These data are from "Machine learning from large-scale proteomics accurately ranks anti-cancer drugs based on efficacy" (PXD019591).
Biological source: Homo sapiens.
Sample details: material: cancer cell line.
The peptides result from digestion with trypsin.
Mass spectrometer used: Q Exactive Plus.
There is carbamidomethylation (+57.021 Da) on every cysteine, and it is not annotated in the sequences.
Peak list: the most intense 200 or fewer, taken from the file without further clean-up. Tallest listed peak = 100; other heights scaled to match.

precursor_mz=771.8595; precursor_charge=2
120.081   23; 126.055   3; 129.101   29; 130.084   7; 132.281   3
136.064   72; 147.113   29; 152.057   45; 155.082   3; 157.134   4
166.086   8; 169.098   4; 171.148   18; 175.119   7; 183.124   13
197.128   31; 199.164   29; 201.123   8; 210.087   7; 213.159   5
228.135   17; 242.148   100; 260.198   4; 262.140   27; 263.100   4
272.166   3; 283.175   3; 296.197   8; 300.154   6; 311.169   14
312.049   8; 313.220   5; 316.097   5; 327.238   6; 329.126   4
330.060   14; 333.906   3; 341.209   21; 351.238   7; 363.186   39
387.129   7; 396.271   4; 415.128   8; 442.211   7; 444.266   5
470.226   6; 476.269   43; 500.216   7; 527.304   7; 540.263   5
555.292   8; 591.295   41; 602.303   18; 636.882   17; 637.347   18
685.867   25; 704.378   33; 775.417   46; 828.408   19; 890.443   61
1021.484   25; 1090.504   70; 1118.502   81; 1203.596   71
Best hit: GALLS(+79.97)MDALDLTDK, probability 99%
Chemical formula: C62H108N15O26PS; Calculated mass: 1541.7048 Da; Mass error: -0.2 ppm; Backbone bonds with an ion: 10 of 13; Taxon: Homo sapiens; Order not shown by the fragments: G1-L3, L4-S5
Assignments: y1-H2O = 129.101 | y1-NH3 = 130.084 | y1 = 147.113 | b3 = 242.148 | y2 = 262.140 | internal DAL = 300.154 | y3 = 363.186 | y4 = 476.269 | b6-H3PO4 = 555.292 | y5 = 591.295 | y11-H3PO4++ = 602.303 | y6 = 704.378 | y7 = 775.417 | y8 = 890.443 | y9 = 1021.484 | y10-H3PO4 = 1090.504 | y11-H3PO4 = 1203.596